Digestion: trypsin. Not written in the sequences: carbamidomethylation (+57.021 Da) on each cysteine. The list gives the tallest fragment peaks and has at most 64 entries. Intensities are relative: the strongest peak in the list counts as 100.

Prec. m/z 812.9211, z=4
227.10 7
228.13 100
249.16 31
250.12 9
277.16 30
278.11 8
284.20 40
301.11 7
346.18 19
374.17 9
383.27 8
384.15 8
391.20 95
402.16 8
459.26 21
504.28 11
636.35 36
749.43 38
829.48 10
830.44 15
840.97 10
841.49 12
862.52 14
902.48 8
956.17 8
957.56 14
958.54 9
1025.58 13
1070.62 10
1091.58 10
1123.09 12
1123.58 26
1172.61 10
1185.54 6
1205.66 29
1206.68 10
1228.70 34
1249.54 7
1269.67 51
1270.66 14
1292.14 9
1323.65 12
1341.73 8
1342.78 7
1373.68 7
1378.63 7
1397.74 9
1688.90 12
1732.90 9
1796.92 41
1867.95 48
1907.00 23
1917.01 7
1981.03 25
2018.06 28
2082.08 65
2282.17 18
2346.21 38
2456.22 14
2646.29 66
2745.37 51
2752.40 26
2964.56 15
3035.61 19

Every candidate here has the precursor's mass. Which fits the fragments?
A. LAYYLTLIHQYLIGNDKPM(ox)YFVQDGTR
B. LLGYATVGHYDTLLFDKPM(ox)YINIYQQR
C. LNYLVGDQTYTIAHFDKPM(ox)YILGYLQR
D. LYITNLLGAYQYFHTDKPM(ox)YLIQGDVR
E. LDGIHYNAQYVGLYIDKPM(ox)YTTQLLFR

Option C. b and y ions matched to peaks: 0 for A, 1 for B, 20 for C, 1 for D and 0 for E.

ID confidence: 99%
Matched peaks: b2+ (228.13) | b3+ (391.20) | y22+ (2646.29) | y17+ (2082.08) | y23+ (2745.37) | y10+ (1269.67) | y15+ (1867.95) | y14+ (1796.92) | int ILG (284.20) | y19+ (2346.21) | y6+ (749.43) | y5+ (636.35) | int YL-CO (249.16) | int YL (277.16) | y10-CH4SO+ (1205.66) | y16+ (1981.03) | y13++ (830.44) | y20-H2O+ (2456.22) | y7+ (862.52) | y8+ (1025.58) | y22++ (1323.65) | y18++ (1123.09) | b4+ (504.28) | y9+ (1172.61) | int NY-CO (250.12) | b3-NH3+ (374.17) | y11+ (1397.74) | int NY (278.11) | int GDQT (402.16) | int GDQ (301.11) | b20-NH3++ (1185.54)